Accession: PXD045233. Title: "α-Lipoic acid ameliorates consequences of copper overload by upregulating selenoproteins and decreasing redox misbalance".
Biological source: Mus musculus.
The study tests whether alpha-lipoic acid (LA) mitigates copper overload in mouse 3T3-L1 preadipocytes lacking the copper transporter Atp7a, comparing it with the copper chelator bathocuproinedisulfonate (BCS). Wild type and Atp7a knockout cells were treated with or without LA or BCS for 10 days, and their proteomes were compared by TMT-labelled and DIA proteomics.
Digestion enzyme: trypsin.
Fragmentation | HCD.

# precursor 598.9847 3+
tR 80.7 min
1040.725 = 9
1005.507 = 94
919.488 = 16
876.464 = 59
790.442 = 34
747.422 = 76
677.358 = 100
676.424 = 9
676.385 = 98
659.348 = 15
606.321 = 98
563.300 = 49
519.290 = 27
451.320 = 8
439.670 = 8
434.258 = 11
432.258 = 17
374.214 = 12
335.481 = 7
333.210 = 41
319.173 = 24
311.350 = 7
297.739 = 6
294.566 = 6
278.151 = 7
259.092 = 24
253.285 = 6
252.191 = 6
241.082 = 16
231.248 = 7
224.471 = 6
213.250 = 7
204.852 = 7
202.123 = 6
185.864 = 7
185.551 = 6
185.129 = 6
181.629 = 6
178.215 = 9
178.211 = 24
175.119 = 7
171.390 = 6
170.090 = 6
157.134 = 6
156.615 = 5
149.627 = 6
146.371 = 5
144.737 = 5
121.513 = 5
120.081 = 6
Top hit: (tmtpro)-EELAEELASSLSGR (prob. 99%)
Modified residues: a TMTpro tag on the N-terminus
Monoisotopic mass: 1793.9332 Da
Backbone bonds with an ion: 12 of 13
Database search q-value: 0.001
Protein match: Myosin-11 (Myh11, O08638)
Residues: 1711-1724
Ions assigned:
157.134	internal-LA-CO
175.119	y1
185.129	internal-LA
241.082	internal-EE-H2O
259.092	internal-EE
319.173	y3
432.258	y4
434.258	b1
519.290	y5
563.300	b2
606.321	y6
659.348	y7-H2O
676.385	b3
677.358	y7
747.422	b4
790.442	y8
876.464	b5
919.488	y9
1005.507	b6